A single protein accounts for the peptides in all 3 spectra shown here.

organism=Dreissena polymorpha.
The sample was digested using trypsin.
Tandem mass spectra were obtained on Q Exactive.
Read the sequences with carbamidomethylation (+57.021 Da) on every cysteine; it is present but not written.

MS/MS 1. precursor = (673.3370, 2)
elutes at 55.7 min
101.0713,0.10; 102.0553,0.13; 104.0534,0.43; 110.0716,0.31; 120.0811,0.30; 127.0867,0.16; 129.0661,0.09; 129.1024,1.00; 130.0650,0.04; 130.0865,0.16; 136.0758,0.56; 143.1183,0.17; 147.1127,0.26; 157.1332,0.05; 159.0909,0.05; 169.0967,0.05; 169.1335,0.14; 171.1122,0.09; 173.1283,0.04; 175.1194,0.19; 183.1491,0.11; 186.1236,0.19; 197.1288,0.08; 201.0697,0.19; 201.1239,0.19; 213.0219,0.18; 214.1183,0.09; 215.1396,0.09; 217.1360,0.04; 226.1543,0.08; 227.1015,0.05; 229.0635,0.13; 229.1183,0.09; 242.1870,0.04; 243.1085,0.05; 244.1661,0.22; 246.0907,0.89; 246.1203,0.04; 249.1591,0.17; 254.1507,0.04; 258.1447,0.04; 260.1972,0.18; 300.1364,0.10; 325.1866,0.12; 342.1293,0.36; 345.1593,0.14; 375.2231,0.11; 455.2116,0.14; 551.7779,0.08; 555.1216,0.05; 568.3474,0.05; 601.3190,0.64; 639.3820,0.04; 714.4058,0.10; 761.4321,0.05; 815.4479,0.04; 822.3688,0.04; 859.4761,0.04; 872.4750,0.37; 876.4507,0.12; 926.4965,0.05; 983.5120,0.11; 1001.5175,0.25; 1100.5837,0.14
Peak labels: 102.0553 (E immonium) | 104.0534 (M immonium) | 129.1024 (y1-H2O+) | 130.0865 (y1-NH3+) | 147.1127 (y1+) | 229.0635 (b2-NH3+) | 242.1870 (y2-H2O+) | 246.0907 (b2+) | 260.1972 (y2+) | 342.1293 (int. PED) | 345.1593 (b3+) | 375.2231 (y3+) | 455.2116 (int. LPED) | 601.3190 (y5+) | 714.4058 (y6+) | 815.4479 (y7+) | 872.4750 (y8+) | 983.5120 (y9-H2O+) | 1001.5175 (y9+) | 1100.5837 (y10+)
Top candidate: MNVEGTLPEDLK
Conf.: firm, 99%

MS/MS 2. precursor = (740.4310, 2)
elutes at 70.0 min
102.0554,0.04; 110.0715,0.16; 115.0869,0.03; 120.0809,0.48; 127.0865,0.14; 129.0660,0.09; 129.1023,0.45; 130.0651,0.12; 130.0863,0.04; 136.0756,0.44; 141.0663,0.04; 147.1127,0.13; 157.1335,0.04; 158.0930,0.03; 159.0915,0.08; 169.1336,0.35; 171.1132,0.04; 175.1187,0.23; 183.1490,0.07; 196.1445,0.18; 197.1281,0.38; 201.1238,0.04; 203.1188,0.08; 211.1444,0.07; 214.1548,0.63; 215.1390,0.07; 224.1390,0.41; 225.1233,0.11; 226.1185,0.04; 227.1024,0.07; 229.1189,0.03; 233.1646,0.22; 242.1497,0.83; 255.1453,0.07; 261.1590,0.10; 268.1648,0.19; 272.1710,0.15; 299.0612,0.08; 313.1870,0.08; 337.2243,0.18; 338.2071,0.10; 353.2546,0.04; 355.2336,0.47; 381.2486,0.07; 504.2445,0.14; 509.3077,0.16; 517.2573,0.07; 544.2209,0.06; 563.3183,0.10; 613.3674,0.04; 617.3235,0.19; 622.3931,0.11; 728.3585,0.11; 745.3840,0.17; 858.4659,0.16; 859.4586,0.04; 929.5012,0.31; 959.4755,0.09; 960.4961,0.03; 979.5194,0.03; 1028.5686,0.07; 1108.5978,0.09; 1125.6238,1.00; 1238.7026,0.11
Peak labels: 129.1023 (y1-H2O+) | 130.0863 (y1-NH3+) | 147.1127 (y1+) | 169.1336 (int. PV-CO) | 171.1132 (int. VA) | 183.1490 (int. IP-CO) | 197.1281 (int. PV) | 211.1444 (int. IP) | 214.1548 (a2+) | 224.1390 (b2-H2O+) | 225.1233 (b2-NH3+) | 242.1497 (b2+) | 268.1648 (int. PVA) | 313.1870 (int. AIQ) | 337.2243 (b3-H2O+) | 338.2071 (b3-NH3+) | 355.2336 (b3+) | 381.2486 (int. IPVA) | 504.2445 (y4+) | 509.3077 (int. PVAIQ) | 563.3183 (y10++) | 617.3235 (y5+) | 622.3931 (b6+) | 728.3585 (y6-NH3+) | 745.3840 (y6+) | 858.4659 (y7+) | 929.5012 (y8+) | 1028.5686 (y9+) | 1108.5978 (y10-NH3+) | 1125.6238 (y10+) | 1238.7026 (y11+)
Top candidate: QLIPVAIQLNQDK
Conf.: firm, 99%

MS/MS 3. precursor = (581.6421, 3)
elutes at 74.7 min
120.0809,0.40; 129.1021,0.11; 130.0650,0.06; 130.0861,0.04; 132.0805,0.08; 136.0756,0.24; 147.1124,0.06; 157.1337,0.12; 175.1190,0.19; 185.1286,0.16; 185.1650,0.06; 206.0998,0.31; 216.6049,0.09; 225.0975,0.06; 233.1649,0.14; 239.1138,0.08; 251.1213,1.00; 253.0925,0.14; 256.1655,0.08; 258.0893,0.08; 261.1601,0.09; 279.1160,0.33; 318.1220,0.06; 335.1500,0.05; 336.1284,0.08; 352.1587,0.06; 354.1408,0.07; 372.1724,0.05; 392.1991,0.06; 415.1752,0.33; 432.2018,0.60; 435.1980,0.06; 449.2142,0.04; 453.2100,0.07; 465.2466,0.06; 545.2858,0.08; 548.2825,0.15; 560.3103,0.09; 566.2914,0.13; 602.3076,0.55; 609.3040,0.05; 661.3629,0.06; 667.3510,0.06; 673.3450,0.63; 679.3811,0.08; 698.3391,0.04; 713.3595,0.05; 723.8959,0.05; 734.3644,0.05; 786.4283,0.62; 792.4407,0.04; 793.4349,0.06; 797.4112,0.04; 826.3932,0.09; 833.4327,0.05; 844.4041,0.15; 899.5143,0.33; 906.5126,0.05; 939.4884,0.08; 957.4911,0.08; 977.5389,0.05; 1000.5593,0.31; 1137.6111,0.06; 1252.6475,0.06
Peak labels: 120.0809 (F immonium) | 157.1337 (int. LA-CO) | 175.1190 (y1+) | 185.1286 (int. LA) | 216.6049 (y3++) | 225.0975 (int. DH-CO) | 233.1649 (int. FI-CO) | 239.1138 (int. HT) | 251.1213 (a2+) | 253.0925 (int. DH) | 258.0893 (int. PC) | 261.1601 (int. FI) | 279.1160 (b2+) | 318.1220 (y2-NH3+) | 335.1500 (y2+) | 336.1284 (int. DHT-H2O) | 352.1587 (int. VDH) | 354.1408 (int. DHT) | 392.1991 (b3+) | 415.1752 (y3-NH3+) | 432.2018 (y3+) | 453.2100 (int. VDHT) | 465.2466 (int. IVDH) | 545.2858 (y4+) | 560.3103 (y10-H2O++) | 602.3076 (y5+) | 667.3510 (y12-H2O++) | 673.3450 (y6+) | 723.8959 (y13-H2O++) | 786.4283 (y7+) | 826.3932 (b7-H2O+) | 844.4041 (b7+) | 899.5143 (y8+) | 957.4911 (b8+) | 1000.5593 (y9+) | 1137.6111 (y10+) | 1252.6475 (y11+)
Top candidate: MFIVDHTILAGLPCR
Conf.: firm, 99%

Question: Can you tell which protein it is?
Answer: Uncharacterized protein (DPMN_159604, A0A9D4IQV8).

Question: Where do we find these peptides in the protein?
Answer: MFIVDHTILAGLPCR (276-290), QLIPVAIQLNQDK (309-321), MNVEGTLPEDLK (435-446).

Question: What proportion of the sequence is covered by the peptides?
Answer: 6%, that is 40 of 665 residues.